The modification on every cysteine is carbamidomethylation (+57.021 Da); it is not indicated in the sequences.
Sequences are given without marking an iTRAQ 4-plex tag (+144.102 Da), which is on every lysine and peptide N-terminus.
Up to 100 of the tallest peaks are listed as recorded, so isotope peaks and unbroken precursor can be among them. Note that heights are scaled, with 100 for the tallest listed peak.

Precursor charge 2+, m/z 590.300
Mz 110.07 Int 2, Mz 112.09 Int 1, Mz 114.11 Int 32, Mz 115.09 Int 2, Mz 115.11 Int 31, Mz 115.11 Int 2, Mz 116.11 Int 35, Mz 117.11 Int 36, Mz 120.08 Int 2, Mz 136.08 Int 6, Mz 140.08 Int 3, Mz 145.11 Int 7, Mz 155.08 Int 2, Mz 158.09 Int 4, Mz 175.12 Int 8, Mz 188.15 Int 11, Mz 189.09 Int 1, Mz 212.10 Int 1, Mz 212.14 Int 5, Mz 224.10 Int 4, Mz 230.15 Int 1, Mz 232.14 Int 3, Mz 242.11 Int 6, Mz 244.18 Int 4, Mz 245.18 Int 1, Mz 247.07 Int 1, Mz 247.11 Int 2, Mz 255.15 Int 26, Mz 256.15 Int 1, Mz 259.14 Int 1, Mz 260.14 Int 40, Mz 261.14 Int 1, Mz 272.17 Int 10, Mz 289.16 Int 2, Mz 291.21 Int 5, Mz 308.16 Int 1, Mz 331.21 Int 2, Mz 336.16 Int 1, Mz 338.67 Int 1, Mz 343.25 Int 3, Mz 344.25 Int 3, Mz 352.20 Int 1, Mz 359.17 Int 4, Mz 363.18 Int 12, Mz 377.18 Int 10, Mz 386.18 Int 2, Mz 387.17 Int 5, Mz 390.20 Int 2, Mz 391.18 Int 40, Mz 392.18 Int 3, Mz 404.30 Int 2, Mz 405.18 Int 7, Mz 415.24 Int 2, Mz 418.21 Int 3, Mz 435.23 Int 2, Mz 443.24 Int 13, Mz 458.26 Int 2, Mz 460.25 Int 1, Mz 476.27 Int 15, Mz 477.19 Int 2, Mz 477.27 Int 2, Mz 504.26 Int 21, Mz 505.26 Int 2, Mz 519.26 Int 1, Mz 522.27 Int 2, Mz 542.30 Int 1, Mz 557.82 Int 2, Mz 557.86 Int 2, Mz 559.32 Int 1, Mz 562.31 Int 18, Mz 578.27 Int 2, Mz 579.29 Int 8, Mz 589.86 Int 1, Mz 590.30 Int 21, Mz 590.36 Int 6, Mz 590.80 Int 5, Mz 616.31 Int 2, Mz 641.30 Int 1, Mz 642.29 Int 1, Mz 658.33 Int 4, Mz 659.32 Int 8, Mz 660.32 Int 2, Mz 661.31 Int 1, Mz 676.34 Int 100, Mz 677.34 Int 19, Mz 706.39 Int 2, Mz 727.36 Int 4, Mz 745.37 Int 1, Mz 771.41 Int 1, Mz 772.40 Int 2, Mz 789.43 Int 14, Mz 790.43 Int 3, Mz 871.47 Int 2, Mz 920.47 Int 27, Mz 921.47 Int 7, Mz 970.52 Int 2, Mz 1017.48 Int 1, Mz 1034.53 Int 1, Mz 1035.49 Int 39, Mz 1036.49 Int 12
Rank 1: DMLPGSYPR
Estimated probability: 99%
Alternatives: none
PTMs: only the fixed ones | Calculated mass: 1178.5876 Da | Matched intensity: 75% | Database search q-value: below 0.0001 | Residues the ladder does not order: none
Fragment annotation: 112.09: R-NH3 immonium | 114.11: tag reporter | 115.11: tag reporter | 115.11: tag reporter | 116.11: tag reporter | 117.11: tag reporter | 136.08: Y immonium | 145.11: cleaved tag | 155.08: internal-PG | 158.09: y1-NH3 | 175.12: y1 | 224.10: internal-PGS-H2O | 232.14: a1 | 242.11: internal-PGS | 255.15: y2-NH3 | 256.15: y2-NH3 13C | 260.14: b1 | 261.14: b1 13C | 272.17: y2 | 338.67: y6++ | 363.18: a2 | 391.18: b2 | 392.18: b2 13C | 405.18: internal-PGSY | 418.21: y3-NH3 | 435.23: y3 | 476.27: a3 | 477.27: a3 13C | 504.26: b3 | 505.26: b3 13C | 522.27: y4 | 579.29: y5 | 590.30: parent++ | 590.80: parent++ 13C | 658.33: b5 | 659.32: y6-NH3 | 660.32: y6-NH3 13C | 676.34: y6 | 677.34: y6 13C | 727.36: b6-H2O | 745.37: b6 | 771.41: y7-H2O | 772.40: y7-NH3 | 789.43: y7 | 790.43: y7 13C | 920.47: y8 | 921.47: y8 13C

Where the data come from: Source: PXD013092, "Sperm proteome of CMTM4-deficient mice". The sample is from Mus musculus. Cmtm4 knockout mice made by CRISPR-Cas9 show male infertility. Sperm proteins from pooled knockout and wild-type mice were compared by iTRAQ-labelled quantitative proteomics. Sample conditions: material: sperm; itraq mix: Cmtm4 knockout and wild type. The proteins had been digested by trypsin. Measured on Q Exactive.